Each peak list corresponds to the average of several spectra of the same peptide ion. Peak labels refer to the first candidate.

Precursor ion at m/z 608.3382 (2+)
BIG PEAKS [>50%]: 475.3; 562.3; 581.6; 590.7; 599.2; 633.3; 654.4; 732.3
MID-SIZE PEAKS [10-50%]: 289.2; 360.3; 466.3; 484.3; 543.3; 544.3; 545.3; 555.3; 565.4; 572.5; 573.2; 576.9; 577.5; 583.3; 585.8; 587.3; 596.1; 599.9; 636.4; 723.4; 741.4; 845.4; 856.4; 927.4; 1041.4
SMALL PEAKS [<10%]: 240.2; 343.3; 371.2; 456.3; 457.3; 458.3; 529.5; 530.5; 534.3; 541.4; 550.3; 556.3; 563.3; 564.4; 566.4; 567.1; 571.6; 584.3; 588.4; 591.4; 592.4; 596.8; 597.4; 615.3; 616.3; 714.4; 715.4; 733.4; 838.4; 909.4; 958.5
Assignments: 289.2 y2 +NR, 360.3 y3 +A, 475.3 y4 +D, 562.3 y5 +S, 633.3 y6 +A, 732.3 y7 +V, 845.4 y8 +I, 958.5 y9 +I, 529.5 y10++ +V, 371.2 b4, 484.3 b5 +I, 583.3 b6 +V, 654.4 b7 +A, 741.4 b8 +S, 856.4 b9 +D, 927.4 b10 +A, 1041.4 b11 +N, 544.3 y5-H2O, 545.3 y5-NH3, 615.3 y6-H2O, 714.4 y7-H2O, 240.2 b3-H2O, 466.3 b5-H2O, 565.4 b6-H2O, 636.4 b7-H2O, 723.4 b8-H2O, 838.4 b9-H2O, 909.4 b10-H2O, 343.3 a4, 456.3 a5, 599.2 prec-H2O++, 563.3 y5 13C, 566.4 b6-H2O 13C, 584.3 b6 13C, 733.4 y7 13C
Rank 1: GTVIIVASDANR (firm)
Chemical formula: C51H90N16O18
Calculated mass: 1214.6619 Da
Intensity explained: 71%
Backbone bonds with an ion: 10 of 11
Protein match: Probable UTP--glucose-1-phosphate uridylyltransferase (fyu1, P78811)
Location: 472-483
Order not shown by the fragments: G1-T2

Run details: Organism of origin: Schizosaccharomyces pombe. Method used for fragmentation: CID. Fragment tolerance: 0.5 m/z.